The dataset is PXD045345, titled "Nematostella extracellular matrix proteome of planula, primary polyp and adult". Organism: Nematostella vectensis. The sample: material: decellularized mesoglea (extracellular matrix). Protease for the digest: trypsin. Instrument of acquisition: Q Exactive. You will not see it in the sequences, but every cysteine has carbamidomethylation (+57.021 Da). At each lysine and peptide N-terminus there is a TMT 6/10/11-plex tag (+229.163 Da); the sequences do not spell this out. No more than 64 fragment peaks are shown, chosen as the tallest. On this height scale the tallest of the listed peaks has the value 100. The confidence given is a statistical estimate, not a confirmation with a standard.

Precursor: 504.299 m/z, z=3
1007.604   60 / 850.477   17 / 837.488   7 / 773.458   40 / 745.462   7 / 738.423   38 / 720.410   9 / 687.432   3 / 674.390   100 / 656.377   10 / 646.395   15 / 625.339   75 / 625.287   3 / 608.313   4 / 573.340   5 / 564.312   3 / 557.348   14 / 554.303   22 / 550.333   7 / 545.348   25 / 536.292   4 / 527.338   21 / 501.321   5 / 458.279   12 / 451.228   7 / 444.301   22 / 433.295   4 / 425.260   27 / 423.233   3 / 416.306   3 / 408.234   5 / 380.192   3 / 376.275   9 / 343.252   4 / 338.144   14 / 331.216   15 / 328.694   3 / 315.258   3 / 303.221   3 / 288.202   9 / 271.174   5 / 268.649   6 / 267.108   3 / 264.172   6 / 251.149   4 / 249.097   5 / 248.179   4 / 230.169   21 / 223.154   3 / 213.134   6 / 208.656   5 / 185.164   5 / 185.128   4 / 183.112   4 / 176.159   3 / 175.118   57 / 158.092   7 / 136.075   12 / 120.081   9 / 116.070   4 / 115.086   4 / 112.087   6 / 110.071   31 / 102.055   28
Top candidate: TITEVIAEHIR
P(correct): 0.99
Theoretical neutral mass: 1509.8718 Da
Intensity explained: 76%
Source protein: Adenine phosphoribosyltransferase (NEMVEDRAFT_v1g193324, A7STC7)
Organism: Nematostella vectensis
Observed mass: 1509.875 Da
Order not fixed by the main ion series: none
Ion assignments: y1 (175.118), y2 (288.202), y3 (425.260), y3^2 (213.134), y4 (554.303), y5 (625.339), y6 (738.423), y7 (837.488), b1 (331.216), b2 (444.301), b3 (545.348), b4 (674.390), b5 (773.458), y1-17 (158.092), y2-17 (271.174), y3-17 (408.234), y4-18 (536.292), y4-18^2 (268.649), y5-17 (608.313), y6-18 (720.410), b3-18 (527.338), b4-18 (656.377), a1 (303.221), a2 (416.306), a4 (646.395), a5 (745.462), int(IA) (185.128), int(HI-28) (223.154), int(EH-18) (249.097), int(HI) (251.149), int(EH) (267.108), int(AEH) (338.144), int(EHI) (380.192), int(IAEH) (451.228), imm. E (102.055), imm. H (110.071), imm. R-17 (112.087), cleaved tag (230.169)